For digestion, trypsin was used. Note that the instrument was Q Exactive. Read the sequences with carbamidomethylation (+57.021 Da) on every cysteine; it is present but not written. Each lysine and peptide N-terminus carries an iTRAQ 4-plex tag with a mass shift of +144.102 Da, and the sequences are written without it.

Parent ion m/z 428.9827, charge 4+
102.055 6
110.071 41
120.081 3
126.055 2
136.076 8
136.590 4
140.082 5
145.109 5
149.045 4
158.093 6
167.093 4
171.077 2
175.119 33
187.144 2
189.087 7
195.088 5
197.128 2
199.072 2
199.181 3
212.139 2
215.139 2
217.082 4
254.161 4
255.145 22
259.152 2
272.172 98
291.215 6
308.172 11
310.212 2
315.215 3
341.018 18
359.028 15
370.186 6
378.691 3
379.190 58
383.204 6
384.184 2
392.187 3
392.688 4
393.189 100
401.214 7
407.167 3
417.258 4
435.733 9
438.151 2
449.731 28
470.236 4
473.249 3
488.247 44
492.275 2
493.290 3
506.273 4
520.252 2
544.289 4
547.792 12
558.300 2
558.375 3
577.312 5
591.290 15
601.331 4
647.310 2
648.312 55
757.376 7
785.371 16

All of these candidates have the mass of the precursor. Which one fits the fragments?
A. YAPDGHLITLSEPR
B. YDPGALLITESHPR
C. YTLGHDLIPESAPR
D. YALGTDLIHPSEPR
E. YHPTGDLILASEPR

Pick A, YAPDGHLITLSEPR.

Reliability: 99%
Peak identities: b6++ 393.189, y2 272.172, b5 648.312, y4 488.247, H immonium 110.071, y1 175.119, b7++ 449.731, y2-NH3 255.145, b6 785.371, b4 591.290, b9-H2O++ 547.792, b1 308.172, Y immonium 136.076, a6 757.376, y3 401.214, internal SE-CO 189.087, y1-NH3 158.093, E immonium 102.055, y3-H2O 383.204, tag ion 145.109, internal GH 195.088, y5 601.331, internal SE 217.082, y2++ 136.590, b8++ 506.273, y4-H2O 470.236, internal GH-CO 167.093, y2-H2O 254.161, internal PDGH 407.167, internal PDGHL 520.252, internal SE-H2O 199.072, internal IT 215.139, internal IT-H2O 197.128, y3-NH3 384.184, internal IT-CO 187.144